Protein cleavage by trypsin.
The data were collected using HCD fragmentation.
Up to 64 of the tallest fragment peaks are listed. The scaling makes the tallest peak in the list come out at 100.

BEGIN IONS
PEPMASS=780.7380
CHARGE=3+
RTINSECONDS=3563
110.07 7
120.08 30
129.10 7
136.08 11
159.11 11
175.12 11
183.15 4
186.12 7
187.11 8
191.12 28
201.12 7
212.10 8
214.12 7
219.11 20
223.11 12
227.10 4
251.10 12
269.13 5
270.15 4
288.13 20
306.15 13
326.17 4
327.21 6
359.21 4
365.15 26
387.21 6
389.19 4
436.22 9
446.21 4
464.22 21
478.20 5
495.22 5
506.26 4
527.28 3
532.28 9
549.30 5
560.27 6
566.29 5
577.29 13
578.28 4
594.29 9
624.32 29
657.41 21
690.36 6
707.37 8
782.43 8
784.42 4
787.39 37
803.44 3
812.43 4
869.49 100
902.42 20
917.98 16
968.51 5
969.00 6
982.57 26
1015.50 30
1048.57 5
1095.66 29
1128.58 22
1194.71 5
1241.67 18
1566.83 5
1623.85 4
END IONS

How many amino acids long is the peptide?
Number of residues: 21.

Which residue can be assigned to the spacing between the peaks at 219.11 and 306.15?
They sit 87.04 apart, and that matches serine (S) (residue mass 87.03).

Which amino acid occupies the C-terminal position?
Arginine (R)

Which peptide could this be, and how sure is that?
AFSVTPNGPEVLILDYPSHQR (99%)

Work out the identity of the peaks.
{"110.07": "immonium H", "120.08": "immonium F", "136.08": "immonium Y", "159.11": "int(SV-CO)", "175.12": "y1", "187.11": "int(SV)", "191.12": "a2", "201.12": "int(VT)", "212.10": "int(PN)", "219.11": "b2", "227.10": "int(PE)", "269.13": "int(PNG)", "306.15": "b3", "326.17": "int(PEV)", "387.21": "b4-H2O", "495.22": "int(PNGPE)", "506.26": "b5", "527.28": "y4", "594.29": "int(PNGPEV)", "624.32": "y5", "787.39": "y6", "812.43": "y14²⁺", "902.42": "y7", "917.98": "y16²⁺", "1015.50": "y8", "1128.58": "y9", "1241.67": "y10", "1566.83": "y13", "1623.85": "y14"}
Probably co-isolated: SYNVLIPDQGIALR (2+, m/z 779.93): b2 251.10, b3 365.15, b4 464.22, y6 657.41, y8 869.49, y9 982.57, y10 1095.66